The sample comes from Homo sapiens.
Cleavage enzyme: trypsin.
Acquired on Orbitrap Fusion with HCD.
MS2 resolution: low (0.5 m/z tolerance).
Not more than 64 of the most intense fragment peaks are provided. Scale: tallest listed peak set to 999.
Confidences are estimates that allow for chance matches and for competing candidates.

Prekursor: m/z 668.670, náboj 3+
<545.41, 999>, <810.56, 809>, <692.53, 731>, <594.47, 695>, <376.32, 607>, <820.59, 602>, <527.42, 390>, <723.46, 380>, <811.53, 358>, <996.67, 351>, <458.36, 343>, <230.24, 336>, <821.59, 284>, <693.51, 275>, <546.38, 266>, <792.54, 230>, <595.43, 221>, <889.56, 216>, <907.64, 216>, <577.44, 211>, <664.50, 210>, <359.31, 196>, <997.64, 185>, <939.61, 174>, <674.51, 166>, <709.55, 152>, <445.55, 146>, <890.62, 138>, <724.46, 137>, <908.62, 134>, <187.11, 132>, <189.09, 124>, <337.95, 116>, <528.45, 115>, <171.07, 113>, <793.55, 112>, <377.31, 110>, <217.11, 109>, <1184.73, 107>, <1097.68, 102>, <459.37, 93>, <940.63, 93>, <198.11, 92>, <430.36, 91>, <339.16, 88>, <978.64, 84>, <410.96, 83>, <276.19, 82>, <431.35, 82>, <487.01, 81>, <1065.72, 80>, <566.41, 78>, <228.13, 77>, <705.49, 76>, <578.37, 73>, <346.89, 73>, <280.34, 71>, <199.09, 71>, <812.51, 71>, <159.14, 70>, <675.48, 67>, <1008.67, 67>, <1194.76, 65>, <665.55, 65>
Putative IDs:
1. [TMT6plex]-EVSFQSTGESEW[Dioxidation]K[TMT6plex] [high, 90%]
Modifications: a TMT 6/10/11-plex tag on the N-terminus, dioxidation on W12 and a TMT 6/10/11-plex tag on K13; Elemental formula: C82[13C]8H136N18[15N]2O31; Theoretical neutral mass: 2002.9889 Da; Backbone bonds with an ion: 12 of 12; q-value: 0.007; Order not shown by the fragments: none
Labelled peaks: 376.32 [y1] | 594.47 [y2] | 723.46 [y3] | 810.56 [y4] | 939.61 [y5] | 996.67 [y6] | 1097.68 [y7] | 1184.73 [y8] | 359.31 [b1] | 458.36 [b2] | 545.41 [b3] | 692.53 [b4] | 346.89 [b4 2+] | 820.59 [b5] | 410.96 [b5 2+] | 907.64 [b6] | 1008.67 [b7] | 1065.72 [b8] | 1194.76 [b9] | 577.44 [y2-NH3] | 705.49 [y3-H2O] | 978.64 [y6-H2O] | 527.42 [b3-H2O] | 674.51 [b4-H2O] | 889.56 [b6-H2O] | 445.55 [b6-H2O 2+] | 430.36 [a2] | 664.50 [a4] | 792.54 [y4-H2O or a5] | 377.31 [y1 isotope] | 459.37 [b2 isotope] | 528.45 [b3-H2O isotope] | 546.38 [b3 isotope] | 578.37 [y2-NH3 isotope] | 595.43 [y2 isotope] | 675.48 [b4-H2O isotope] | 693.51 [b4 isotope] | 724.46 [y3 isotope] | 811.53 [y4 isotope] | 821.59 [b5 isotope] | 890.62 [b6-H2O isotope] | 908.62 [b6 isotope] | 940.63 [y5 isotope] | 997.64 [y6 isotope]